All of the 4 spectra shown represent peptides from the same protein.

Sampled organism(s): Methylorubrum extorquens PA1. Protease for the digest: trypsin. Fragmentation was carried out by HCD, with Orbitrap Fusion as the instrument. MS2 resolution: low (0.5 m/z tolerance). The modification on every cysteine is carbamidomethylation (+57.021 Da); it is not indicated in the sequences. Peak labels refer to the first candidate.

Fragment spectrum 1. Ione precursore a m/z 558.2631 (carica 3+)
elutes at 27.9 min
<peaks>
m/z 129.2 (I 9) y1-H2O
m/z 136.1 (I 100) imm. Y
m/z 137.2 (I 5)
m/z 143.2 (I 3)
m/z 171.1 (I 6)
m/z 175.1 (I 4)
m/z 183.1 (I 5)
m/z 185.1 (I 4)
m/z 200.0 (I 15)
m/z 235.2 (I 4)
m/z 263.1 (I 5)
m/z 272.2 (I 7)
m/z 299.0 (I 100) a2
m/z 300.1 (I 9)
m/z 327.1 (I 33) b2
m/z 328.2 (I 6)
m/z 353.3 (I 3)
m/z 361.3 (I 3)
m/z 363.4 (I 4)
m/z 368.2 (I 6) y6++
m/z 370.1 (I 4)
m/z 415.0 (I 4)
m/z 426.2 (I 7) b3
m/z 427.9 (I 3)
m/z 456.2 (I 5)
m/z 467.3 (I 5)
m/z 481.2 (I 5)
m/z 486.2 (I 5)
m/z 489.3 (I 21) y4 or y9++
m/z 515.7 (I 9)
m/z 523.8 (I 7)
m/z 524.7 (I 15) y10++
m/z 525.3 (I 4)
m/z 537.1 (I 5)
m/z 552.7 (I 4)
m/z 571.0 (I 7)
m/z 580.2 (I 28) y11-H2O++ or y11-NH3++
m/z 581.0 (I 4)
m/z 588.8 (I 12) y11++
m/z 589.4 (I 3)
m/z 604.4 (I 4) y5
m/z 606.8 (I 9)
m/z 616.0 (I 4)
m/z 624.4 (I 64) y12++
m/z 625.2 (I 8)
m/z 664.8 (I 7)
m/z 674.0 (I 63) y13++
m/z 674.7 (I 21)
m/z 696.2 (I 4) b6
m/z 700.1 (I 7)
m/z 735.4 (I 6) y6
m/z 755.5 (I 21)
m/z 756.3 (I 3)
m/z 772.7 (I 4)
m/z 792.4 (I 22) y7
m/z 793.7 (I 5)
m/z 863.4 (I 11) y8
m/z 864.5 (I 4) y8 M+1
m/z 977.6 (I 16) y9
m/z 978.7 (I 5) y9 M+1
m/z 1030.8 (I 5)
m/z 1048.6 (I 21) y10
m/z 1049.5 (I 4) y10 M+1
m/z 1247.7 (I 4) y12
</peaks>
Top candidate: YYVAQANAGMDEGRK
Estimated confidence: almost certain

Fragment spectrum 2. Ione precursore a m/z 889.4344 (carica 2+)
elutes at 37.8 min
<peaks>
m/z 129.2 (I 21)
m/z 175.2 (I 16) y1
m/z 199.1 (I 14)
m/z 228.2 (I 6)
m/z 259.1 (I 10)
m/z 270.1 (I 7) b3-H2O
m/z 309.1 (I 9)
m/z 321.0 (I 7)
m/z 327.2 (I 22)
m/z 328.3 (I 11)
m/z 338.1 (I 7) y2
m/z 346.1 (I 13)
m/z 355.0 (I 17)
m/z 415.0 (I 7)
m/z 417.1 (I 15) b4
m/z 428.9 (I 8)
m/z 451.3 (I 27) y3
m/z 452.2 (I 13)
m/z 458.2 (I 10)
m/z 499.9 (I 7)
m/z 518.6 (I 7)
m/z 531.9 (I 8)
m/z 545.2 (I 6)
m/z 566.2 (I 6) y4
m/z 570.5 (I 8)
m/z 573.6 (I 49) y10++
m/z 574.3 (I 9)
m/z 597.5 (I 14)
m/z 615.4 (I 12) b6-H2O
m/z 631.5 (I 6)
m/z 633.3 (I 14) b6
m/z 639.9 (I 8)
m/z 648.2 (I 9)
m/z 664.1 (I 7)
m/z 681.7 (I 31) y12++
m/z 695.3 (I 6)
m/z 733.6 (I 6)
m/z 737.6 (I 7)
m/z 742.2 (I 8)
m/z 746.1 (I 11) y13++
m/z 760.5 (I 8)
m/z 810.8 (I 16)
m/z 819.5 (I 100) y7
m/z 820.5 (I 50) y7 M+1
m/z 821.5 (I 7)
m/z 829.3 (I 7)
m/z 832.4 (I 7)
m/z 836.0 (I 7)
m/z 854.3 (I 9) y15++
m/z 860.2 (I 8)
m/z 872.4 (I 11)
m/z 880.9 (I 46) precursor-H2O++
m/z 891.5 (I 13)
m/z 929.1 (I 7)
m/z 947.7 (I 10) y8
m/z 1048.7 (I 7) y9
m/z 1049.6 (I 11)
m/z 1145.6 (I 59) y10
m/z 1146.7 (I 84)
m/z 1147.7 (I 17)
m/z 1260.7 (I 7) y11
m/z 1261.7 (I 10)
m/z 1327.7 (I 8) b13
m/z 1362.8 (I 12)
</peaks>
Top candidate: ASEETDPTKPGVDIYR
Estimated confidence: almost certain

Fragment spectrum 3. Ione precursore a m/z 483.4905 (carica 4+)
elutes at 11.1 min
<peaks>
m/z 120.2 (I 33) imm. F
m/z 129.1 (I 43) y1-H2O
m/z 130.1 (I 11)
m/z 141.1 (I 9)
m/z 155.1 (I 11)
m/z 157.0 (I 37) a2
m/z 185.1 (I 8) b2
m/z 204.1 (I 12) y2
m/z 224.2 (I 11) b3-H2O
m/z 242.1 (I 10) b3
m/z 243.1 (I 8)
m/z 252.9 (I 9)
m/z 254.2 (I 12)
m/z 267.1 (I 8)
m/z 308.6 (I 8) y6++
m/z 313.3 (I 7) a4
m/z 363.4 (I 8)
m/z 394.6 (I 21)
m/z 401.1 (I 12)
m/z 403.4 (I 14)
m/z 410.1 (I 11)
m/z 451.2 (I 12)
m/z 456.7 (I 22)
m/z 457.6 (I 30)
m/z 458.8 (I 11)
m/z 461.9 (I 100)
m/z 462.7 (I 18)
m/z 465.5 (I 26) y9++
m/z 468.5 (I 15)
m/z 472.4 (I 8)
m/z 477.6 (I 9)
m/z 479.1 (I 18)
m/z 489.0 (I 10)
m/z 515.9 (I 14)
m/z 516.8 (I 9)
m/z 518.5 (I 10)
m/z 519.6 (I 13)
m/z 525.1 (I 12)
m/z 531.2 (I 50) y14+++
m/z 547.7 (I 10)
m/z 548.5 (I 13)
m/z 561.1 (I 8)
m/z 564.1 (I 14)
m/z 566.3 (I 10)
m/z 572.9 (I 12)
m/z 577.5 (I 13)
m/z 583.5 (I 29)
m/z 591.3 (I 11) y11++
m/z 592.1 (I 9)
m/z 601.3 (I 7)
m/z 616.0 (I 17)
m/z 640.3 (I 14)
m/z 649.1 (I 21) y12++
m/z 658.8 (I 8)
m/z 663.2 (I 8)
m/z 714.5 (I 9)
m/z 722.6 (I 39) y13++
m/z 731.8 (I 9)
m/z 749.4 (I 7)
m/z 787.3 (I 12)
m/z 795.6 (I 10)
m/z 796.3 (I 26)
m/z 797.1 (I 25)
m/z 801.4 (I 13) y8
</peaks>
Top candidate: SPGVFFDHDKGKTHSSGK
Estimated confidence: almost certain

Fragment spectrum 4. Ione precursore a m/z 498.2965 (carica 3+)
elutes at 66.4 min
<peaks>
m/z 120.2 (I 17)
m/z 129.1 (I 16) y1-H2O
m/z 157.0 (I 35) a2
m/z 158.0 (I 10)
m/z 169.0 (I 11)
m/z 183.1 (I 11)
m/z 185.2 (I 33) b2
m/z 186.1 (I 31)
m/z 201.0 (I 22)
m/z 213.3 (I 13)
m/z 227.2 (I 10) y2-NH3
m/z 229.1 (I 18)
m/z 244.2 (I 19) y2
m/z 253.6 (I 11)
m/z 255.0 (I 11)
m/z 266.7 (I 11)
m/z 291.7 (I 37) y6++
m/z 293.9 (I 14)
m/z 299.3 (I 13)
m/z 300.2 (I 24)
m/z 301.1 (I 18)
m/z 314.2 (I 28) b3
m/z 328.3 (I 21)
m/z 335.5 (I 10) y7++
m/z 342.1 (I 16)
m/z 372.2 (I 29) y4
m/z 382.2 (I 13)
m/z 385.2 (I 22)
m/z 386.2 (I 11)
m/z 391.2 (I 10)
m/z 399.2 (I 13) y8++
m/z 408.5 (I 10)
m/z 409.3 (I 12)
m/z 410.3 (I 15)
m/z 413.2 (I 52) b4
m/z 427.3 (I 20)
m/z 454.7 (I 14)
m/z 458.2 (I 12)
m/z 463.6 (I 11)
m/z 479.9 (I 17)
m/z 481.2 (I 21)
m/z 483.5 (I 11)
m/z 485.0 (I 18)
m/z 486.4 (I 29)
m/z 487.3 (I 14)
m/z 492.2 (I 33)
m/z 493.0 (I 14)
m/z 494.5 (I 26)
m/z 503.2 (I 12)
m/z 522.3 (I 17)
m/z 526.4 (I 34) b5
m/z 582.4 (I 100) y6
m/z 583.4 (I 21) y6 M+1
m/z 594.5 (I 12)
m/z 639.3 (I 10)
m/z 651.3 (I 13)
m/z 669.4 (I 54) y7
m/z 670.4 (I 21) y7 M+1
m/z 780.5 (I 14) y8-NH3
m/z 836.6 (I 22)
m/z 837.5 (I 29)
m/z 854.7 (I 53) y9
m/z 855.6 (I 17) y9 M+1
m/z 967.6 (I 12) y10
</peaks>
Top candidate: LAEVLIGQSPIAGPK
Estimated confidence: almost certain

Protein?
DNA-directed RNA polymerase subunit beta (rpoB, A9W8N8).

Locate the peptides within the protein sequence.
SPGVFFDHDKGKTHSSGK (158-175), YYVAQANAGMDEGRK (622-636), ASEETDPTKPGVDIYR (744-759), LAEVLIGQSPIAGPK (982-996).

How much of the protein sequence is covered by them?
Out of 1376 residues, 64; that is 5%.